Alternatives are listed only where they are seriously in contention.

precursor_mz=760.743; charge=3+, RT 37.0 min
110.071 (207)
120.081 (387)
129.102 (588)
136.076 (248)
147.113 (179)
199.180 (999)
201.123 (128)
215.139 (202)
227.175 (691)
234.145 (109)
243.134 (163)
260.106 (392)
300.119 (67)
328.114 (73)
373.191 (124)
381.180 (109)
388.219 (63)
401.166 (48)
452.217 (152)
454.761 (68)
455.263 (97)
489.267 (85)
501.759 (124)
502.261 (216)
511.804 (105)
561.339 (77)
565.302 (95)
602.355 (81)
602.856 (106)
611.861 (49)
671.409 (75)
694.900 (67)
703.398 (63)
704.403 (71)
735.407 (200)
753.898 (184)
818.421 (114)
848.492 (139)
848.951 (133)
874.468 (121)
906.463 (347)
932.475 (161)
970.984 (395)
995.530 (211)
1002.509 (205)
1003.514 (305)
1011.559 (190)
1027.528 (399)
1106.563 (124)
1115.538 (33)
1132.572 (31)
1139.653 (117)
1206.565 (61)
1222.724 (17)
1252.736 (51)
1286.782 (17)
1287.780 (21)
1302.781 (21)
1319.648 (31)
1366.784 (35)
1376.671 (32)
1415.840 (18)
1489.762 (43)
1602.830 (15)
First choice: ILIEDSDQNLKYLGLLAM(ox)SK
Confidence: 99%
PTMs: oxidation on M18 | Share of listed intensity explained: 60% | Protein match: AP-3 complex subunit delta-1 (AP3D1, O14617) | Order taken from the database: S6-Q8
Matched peaks:
m/z 129.102: y1-H2O
m/z 136.076: imm(Y)
m/z 147.113: y1
m/z 199.180: a2
m/z 215.139: internal IE-CO
m/z 227.175: b2
m/z 234.145: y2
m/z 243.134: internal IE
m/z 381.180: y3
m/z 388.219: y4-CH4SO
m/z 452.217: y4
m/z 565.302: y5
m/z 671.409: y7-CH4SO
m/z 735.407: y7
m/z 848.492: y8
m/z 848.951: y15 2+
m/z 874.468: y16-CH4SO 2+
m/z 906.463: y16 2+
m/z 970.984: y17 2+
m/z 995.530: y18-CH4SO 2+
m/z 1011.559: y9
m/z 1027.528: y18 2+
m/z 1139.653: y10
m/z 1252.736: y11
m/z 1302.781: y12-CH4SO
m/z 1366.784: y12
m/z 1602.830: b14

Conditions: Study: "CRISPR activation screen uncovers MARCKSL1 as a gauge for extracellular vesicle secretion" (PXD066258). Source organism: Homo sapiens. Protease: trypsin. MS2 fragmentation method: HCD.